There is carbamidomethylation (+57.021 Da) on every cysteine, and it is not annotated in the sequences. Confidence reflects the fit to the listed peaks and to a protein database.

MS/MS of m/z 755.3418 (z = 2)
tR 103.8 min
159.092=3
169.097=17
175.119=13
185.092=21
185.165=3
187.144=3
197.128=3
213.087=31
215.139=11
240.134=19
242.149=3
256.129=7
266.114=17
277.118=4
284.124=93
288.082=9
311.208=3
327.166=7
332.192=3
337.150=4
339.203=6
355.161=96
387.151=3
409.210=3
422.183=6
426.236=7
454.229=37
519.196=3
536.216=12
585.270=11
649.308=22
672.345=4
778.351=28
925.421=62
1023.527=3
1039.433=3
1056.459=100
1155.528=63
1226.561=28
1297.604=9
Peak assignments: 175.119 (y(1) +R) | 1056.459 (y(8)) | 1155.528 (y(9) +V) | 1226.561 (y(10) +A) | 1297.604 (y(11) +A) | 649.308 (y(11)++) | 213.087 (b(2) +DP) | 284.124 (b(3) +A) | 355.161 (b(4) +A) | 454.229 (b(5) +V) | 1039.433 (y(8)-NH3) | 266.114 (b(3)-H2O) | 337.150 (b(4)-H2O) | 185.092 (a(2)) | 256.129 (a(3)) | 327.166 (a(4)) | 426.236 (a(5)) | 169.097 (int. PA) | 240.134 (int. PAA) | 242.149 (int. AAV) | 277.118 (int. FE) | 339.203 (int. PAAV)
Sequence: DPAAVM(ox)FEINACR (probable)
Error: -4.1 ppm
Backbone bonds with an ion: 5 of 12
Neutral mass: 1508.669 Da

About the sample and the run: enzyme=trypsin. Precursors were fragmented using HCD; instrument: Q Exactive.